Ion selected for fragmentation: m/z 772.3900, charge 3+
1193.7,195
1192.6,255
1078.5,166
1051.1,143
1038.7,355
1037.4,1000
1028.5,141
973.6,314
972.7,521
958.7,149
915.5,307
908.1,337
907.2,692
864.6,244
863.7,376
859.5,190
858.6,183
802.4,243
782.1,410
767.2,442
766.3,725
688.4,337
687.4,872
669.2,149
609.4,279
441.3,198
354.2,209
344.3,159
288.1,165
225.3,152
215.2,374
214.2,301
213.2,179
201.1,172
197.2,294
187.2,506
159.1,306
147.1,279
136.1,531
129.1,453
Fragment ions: 147.1 y1+ +K, 687.4 y6+, 344.3 y6++, 802.4 y7+ +D, 915.5 y8+ +I, 1078.5 y9+ +Y, 1192.6 y10+ +N, 858.6 y15++, 958.7 y17++ +SL, 1051.1 y19++ +GQ, 215.2 b2+ +IT, 863.7 b16++, 129.1 y1-H2O+, 197.2 b2-H2O+, 859.5 b9-H2O+, 187.2 a2+, 766.3 precursor-H2O+++, 136.1 Y immonium, 688.4 y6+ isotope, 1193.7 y10+ isotope
Suggested sequence: ITGQSLGYGFVNYIDPKDAEK
Confidence in the match: good
Modifications: none; Chemical formula: C105H159N25O34; Calculated mass: 2314.1481 Da; Backbone bonds with an ion: 10 of 20; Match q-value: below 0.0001; Observed mass: 2314.148 Da; Residues whose order the peaks leave open: I1-T2, G3-Q4, S5-L6, G7-V11, K17-E20

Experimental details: Material from Mus musculus was analysed. Conditions of this sample: strain: Swiss; material: brain synaptic membrane fraction; time: postnatal day 15; extract: immunoprecipitation, on-bead tryptic digest. Proteolysis was carried out with trypsin. Note that the data were acquired on Orbitrap Fusion Lumos with HCD fragmentation. Expect fragment mass errors of up to 0.5 m/z.